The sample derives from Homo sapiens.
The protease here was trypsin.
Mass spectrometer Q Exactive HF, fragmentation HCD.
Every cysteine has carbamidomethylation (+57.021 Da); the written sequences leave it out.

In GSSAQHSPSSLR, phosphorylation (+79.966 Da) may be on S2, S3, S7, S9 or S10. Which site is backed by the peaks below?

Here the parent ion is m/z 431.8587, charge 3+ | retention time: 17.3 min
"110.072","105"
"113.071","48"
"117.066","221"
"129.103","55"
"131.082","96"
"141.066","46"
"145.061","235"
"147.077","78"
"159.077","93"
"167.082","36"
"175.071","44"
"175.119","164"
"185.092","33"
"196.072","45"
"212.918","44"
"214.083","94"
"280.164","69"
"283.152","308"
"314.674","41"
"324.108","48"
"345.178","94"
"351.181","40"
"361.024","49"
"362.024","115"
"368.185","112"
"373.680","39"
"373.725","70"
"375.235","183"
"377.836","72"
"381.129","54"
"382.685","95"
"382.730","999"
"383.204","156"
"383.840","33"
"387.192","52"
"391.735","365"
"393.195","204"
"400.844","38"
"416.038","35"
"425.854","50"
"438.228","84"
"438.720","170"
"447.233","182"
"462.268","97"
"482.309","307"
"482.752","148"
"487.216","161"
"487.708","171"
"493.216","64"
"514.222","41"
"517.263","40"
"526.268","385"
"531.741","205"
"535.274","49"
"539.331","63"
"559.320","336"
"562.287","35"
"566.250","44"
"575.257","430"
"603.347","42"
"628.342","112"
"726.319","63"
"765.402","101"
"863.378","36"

The modified residue is S7: GSSAQHS(ph)PSSLR. y(5)++ at 280.164, y(4) at 462.268 and y(5) at 559.320: consistent with S7, not with S9. It is S7, and not S10, that fits y(3) at 375.235, y(4) at 462.268 and y(5) at 559.320. There is a fit between y(9)++ at 531.741, y(6) at 726.319 and y(7) at 863.378 and S7, and none between y(9)++ at 531.741, y(6) at 726.319 and y(7) at 863.378 and S3.

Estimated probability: 99%
Peak assignments:
175.119,y(1)
375.235,y(3)
462.268,y(4)
559.320,y(5)
280.164,y(5)++
726.319,y(6)
863.378,y(7)
531.741,y(9)++
575.257,y(10)++
383.840,y(10)+++
145.061,b(2)
628.342,y(6)-H3PO4
314.674,y(6)-H3PO4++
765.402,y(7)-H3PO4
383.204,y(7)-H3PO4++
447.233,y(8)-H3PO4++
487.216,y(8)-H2O++
487.708,y(8)-NH3++
482.752,y(9)-H3PO4++
526.268,y(10)-H3PO4++
566.250,y(10)-H2O++
214.083,b(3)-H2O
117.066,a(2)
425.854,precursor-H2O+++
131.082,internal SA-CO
141.066,internal SA-H2O
147.077,internal SS-CO
159.077,internal SA
167.082,internal PS-H2O
175.071,internal SS
185.092,internal PS
110.072,immonium H